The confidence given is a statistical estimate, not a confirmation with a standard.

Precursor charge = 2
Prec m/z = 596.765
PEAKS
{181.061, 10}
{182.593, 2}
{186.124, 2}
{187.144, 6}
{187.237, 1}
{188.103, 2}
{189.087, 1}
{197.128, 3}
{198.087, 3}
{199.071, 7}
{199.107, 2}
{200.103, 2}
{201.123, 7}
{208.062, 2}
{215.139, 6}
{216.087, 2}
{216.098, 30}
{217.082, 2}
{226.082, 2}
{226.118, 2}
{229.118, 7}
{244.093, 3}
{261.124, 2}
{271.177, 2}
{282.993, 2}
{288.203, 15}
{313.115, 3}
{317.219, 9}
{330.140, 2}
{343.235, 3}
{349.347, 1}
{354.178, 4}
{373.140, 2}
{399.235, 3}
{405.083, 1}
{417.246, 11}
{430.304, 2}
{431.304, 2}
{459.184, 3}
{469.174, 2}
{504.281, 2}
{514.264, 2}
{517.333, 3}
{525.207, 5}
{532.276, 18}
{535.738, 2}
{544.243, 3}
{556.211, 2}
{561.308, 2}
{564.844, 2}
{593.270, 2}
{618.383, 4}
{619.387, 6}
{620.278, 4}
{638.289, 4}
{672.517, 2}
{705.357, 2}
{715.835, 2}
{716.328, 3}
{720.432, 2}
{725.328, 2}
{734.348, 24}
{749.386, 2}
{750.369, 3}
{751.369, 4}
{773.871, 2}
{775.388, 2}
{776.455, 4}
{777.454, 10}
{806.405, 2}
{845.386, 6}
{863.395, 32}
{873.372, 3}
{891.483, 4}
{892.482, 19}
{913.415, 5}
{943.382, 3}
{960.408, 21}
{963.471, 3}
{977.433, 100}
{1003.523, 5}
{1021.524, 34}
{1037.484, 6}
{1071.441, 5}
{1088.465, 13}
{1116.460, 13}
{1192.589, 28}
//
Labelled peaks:
y2 +LR	288.203
y3 +E	417.246
y4 +D	532.276
y5 +W[+15.9949]	734.348
y6 +E	863.395
y7 +N	977.433
b2 +SQ	216.098
b3 +N	330.140
b4 +E	459.184
y2-NH3	271.177
y3-H2O	399.235
y4-H2O	514.264
y6-H2O	845.386
y7-NH3	960.408
y8-NH3	1088.465
y8-H2O++	544.243
b2-H2O	198.087
b2-NH3	199.071
b3-NH3	313.115
a2	188.103
internal NE-H2O	226.082
internal NE	244.093
Possible sequences: {"SQNEW[+15.9949]DELR": 0.90}
Formula: C49H73N15O20 | Calculated mass: 1191.5156 Da | Cleavages seen: 6 of 8 | Protein's organism: Saccharomyces cerevisiae | Stretches of unproven order: S1-Q2, L8-R9

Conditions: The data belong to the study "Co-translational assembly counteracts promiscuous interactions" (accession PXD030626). The specimen is from Saccharomyces cerevisiae. Sample conditions: material: affinity pull-down eluate. Enzyme used for proteolysis: trypsin. Measured on Orbitrap Fusion Lumos. Fragment m/z values are singly charged equivalents where a charge could be assigned, and as recorded otherwise.